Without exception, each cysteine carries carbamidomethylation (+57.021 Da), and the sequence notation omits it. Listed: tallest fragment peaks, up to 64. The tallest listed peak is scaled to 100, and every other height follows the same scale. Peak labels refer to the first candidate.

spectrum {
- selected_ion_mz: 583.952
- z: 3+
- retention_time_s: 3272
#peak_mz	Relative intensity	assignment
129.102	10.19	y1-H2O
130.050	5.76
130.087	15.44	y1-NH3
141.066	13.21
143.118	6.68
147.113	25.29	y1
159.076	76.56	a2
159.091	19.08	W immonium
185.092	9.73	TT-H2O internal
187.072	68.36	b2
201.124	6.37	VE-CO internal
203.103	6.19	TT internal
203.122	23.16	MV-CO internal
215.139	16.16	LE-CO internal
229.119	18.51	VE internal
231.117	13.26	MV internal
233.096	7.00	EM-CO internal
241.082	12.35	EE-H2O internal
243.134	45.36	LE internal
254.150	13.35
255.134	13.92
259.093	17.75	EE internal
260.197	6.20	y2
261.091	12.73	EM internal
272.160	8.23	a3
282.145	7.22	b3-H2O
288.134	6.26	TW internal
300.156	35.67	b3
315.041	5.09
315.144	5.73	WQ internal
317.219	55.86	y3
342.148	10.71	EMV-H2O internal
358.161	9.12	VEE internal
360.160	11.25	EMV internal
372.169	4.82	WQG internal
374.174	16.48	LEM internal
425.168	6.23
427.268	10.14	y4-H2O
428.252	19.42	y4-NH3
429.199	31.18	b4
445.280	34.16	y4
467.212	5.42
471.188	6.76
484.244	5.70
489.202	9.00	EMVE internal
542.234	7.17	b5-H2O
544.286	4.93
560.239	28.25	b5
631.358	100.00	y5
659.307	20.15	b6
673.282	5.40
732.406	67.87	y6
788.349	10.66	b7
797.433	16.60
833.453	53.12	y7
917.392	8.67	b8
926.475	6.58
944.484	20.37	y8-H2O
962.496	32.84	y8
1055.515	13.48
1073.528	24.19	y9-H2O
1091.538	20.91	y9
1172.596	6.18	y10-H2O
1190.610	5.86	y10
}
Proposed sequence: DALEMVEETTWQGLK (firm)
PTMs: none; Monoisotopic mass: 1748.8291 Da; Share of listed intensity explained: 89%; Bond coverage: 13 of 14; Protein: Very long-chain specific acyl-CoA dehydrogenase, mitochondrial (ACADVL, P49748); Taxon: Homo sapiens; Measured neutral mass: 1748.834 Da; Stretches of unproven order: D1-A2

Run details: The material is from Homo sapiens. Fragmentation technique: HCD.